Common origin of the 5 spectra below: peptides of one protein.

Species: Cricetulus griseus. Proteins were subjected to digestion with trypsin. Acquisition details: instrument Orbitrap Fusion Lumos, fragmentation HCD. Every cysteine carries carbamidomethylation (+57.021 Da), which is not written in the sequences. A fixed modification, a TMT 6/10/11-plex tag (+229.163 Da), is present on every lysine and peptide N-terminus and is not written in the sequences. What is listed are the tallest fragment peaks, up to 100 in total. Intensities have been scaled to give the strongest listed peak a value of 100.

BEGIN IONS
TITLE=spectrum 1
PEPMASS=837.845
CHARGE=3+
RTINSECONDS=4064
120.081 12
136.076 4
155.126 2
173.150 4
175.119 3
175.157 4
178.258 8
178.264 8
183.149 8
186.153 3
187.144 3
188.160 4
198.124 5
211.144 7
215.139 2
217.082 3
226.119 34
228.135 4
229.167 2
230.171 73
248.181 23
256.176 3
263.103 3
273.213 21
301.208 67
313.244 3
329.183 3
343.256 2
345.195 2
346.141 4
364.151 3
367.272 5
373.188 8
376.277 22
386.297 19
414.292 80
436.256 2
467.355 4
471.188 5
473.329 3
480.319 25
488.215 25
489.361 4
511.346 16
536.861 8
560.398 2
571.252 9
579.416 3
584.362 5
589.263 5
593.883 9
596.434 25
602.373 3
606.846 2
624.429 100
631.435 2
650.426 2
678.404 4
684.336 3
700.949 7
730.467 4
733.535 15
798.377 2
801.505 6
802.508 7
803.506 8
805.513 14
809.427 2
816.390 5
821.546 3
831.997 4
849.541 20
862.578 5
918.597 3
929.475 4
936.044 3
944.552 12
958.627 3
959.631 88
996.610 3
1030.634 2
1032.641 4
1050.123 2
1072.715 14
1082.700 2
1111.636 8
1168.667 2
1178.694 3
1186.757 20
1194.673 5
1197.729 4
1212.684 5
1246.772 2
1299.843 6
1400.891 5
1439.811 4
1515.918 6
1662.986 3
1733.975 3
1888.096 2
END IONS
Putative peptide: ALPLPQFDTINLPEKK
Conf.: 0.99
Assignments:
imm. F	120.08
int(LP-CO)	183.15
int(TI-CO)	187.14
int(PQ-CO)	198.12
int(LP)	211.14
int(TI)	215.14
int(DT)	217.08
int(PQ)	226.12
int(IN)	228.14
cleaved tag	230.17
int(FD)	263.10
a1	273.21
b1	301.21
int(TIN)	329.18
int(FDT-H2O)	346.14
int(FDT)	364.15
y2²⁺	367.27
int(PQF)	373.19
y1	376.28
a2	386.30
b2	414.29
int(PLPQ)	436.26
y4²⁺	480.32
int(PQFD)	488.22
b3	511.35
y5²⁺	536.86
int(PEK)	584.36
int(PQFDT)	589.26
y6²⁺	593.88
a4	596.43
b4	624.43
y7²⁺	650.43
y8²⁺	700.95
y2	733.54
a6	821.55
y10²⁺	832.00
b6	849.54
y3	862.58
y12-NH3²⁺	936.04
y12²⁺	944.55
y4	959.63
b7	996.61
y5	1072.72
b8	1111.64
y6	1186.76
b9-H2O	1194.67
b9	1212.68
y7	1299.84
y8	1400.89
b11	1439.81
y9	1515.92
y10	1662.99
y12	1888.10

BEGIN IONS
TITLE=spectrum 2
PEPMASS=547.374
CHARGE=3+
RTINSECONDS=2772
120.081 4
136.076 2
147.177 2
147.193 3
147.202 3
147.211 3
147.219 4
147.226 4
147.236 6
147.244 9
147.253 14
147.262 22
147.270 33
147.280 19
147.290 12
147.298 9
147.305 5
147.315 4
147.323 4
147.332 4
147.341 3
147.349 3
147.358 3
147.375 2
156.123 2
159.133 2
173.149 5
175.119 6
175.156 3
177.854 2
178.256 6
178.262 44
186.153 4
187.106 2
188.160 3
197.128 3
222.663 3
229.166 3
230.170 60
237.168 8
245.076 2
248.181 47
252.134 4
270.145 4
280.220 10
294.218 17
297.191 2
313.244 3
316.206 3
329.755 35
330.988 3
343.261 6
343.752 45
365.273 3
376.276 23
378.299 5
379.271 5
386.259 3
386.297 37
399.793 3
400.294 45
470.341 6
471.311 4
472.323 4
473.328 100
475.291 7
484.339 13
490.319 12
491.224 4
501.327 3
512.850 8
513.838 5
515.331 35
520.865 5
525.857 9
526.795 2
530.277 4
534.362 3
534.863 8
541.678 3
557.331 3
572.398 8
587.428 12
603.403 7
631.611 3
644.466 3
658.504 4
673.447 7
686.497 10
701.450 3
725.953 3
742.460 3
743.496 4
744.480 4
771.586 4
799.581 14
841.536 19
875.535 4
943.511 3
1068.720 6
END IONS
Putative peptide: KVIPATVPK
Conf.: 0.99
Assignments:
cleaved tag	230.17
y2²⁺	237.17
int(PAT-H2O)	252.13
int(PAT)	270.15
b1²⁺	294.22
b2²⁺	343.75
y1	376.28
b3²⁺	400.29
y2	473.33
b5²⁺	484.34
b6-H2O²⁺	525.86
b6²⁺	534.86
y3	572.40
b1	587.43
a2	658.50
y4	673.45
b2	686.50
y5	744.48
a3	771.59
b3	799.58
y6	841.54
b6	1068.72

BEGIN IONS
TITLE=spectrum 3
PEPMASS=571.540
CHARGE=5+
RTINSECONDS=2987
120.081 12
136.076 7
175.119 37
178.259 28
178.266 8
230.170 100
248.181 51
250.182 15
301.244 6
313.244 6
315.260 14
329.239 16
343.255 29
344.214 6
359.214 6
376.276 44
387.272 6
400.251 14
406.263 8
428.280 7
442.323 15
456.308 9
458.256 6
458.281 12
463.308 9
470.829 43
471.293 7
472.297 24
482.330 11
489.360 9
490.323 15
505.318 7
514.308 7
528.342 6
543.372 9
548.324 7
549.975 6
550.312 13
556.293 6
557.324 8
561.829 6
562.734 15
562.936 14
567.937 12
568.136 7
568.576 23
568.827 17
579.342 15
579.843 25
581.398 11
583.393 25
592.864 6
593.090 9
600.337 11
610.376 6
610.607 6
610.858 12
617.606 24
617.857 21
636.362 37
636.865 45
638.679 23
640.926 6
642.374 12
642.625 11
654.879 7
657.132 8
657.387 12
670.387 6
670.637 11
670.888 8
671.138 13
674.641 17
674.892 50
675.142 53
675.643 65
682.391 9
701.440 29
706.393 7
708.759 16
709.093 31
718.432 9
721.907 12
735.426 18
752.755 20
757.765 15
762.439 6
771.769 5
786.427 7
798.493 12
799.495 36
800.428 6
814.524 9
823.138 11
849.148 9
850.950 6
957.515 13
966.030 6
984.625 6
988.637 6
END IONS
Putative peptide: IRVPTKEEEEEDKPVVIR
Conf.: 0.99
Assignments:
y1	175.12
cleaved tag	230.17
b2²⁺	250.18
a1	315.26
b1	343.26
y3	387.27
b7³⁺	428.28
y6²⁺	470.83
b8³⁺	471.29
b2-NH3	482.33
b9³⁺	514.31
y7²⁺	528.34
b10³⁺	557.32
prec-H2O⁵⁺	567.94
prec-NH3⁵⁺	568.14
b3-NH3	581.40
y5	583.39
y8²⁺	592.86
b11³⁺	600.34
b12³⁺	638.68
y9²⁺	657.39
y10²⁺	721.91
y15³⁺	752.76
b13³⁺	757.77
b9-NH3²⁺	762.44
y11²⁺	786.43
b15³⁺	823.14
y12²⁺	850.95
b12²⁺	957.52

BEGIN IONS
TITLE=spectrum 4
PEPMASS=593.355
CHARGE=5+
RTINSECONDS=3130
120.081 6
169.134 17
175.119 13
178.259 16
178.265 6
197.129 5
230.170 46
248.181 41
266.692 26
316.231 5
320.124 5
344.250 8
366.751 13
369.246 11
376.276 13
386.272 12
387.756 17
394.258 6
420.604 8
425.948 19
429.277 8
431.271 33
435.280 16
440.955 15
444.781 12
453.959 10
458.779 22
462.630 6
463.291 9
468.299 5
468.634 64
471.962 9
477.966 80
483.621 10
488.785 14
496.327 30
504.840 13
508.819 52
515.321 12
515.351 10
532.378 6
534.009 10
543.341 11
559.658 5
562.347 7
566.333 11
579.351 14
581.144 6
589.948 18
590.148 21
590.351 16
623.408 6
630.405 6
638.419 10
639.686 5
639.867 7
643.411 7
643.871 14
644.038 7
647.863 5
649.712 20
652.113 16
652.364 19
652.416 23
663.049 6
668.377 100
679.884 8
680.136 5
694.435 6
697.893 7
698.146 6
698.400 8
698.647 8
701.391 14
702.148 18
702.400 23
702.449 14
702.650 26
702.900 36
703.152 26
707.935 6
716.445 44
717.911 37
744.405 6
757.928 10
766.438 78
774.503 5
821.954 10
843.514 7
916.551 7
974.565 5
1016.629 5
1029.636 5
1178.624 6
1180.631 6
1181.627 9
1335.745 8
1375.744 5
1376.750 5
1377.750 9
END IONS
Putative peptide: RPPAKPPTQPVGFDLEIEKR
Conf.: 0.99
Assignments:
imm. F	120.08
int(PV-CO)	169.13
y1	175.12
int(PV)	197.13
cleaved tag	230.17
y2²⁺	266.69
int(GFD)	320.12
b6³⁺	369.25
b1	386.27
y4²⁺	387.76
b8³⁺	435.28
b9³⁺	477.97
b5-NH3²⁺	496.33
b5²⁺	504.84
y6²⁺	508.82
y2-NH3	515.35
y2	532.38
b11³⁺	543.34
b12³⁺	562.35
y7²⁺	566.33
prec-NH3⁵⁺	589.95
prec-NH3⁵⁺ iso1	590.15
prec-NH3⁵⁺ iso2	590.35
int(PPAK)	623.41
y8²⁺	639.87
y3-H2O	643.41
b14³⁺	649.71
y15³⁺	652.36
b8²⁺	652.42
y9²⁺	668.38
b9-NH3²⁺	707.94
b9²⁺	716.45
y10²⁺	717.91
y11-NH3²⁺	757.93
y11²⁺	766.44
y4	774.50
y12-NH3²⁺	821.95
b13²⁺	916.55
y6	1016.63
y9	1335.75

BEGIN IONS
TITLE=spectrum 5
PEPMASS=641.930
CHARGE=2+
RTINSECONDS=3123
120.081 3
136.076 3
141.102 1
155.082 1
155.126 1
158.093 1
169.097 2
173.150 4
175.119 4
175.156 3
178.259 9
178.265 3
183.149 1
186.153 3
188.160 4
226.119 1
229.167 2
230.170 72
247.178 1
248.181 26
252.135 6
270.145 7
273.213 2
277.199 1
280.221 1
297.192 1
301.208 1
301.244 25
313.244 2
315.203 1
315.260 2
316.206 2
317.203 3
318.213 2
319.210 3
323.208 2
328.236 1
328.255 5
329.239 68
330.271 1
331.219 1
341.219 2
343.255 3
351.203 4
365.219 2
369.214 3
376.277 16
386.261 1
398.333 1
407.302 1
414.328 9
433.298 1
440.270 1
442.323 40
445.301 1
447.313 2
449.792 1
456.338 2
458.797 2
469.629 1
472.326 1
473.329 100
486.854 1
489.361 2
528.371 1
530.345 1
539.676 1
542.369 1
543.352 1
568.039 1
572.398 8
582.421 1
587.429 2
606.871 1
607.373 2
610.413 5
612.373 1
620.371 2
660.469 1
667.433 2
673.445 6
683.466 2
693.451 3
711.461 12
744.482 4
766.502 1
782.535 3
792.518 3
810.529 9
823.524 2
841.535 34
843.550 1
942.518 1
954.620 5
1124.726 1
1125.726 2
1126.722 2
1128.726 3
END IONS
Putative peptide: VIPATVPK
Conf.: 0.99
Assignments:
int(PA-CO)	141.10
int(PA)	169.10
cleaved tag	230.17
int(PAT-H2O)	252.14
int(PAT)	270.15
a1	301.24
b1	329.24
int(PATV)	369.21
y1	376.28
a2	414.33
b2	442.32
y2	473.33
y3	572.40
a4	582.42
b4	610.41
y4	673.45
a5	683.47
b5-H2O	693.45
b5	711.46
y5	744.48
a6	782.54
b6-H2O	792.52
b6	810.53
y6-H2O	823.52
y6	841.54
y7	954.62

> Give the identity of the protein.
Targeting protein for Xklp2 isoform X1 (Tpx2, A0A9J7G6C5).

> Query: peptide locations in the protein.
RPPAKPPTQPVGFDLEIEKR (423-442), KVIPATVPK (479-487), VIPATVPK (480-487), IRVPTKEEEEEDKPVVIR (497-514), ALPLPQFDTINLPEKK (570-585).

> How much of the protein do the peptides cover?
63 of 748 residues (8%).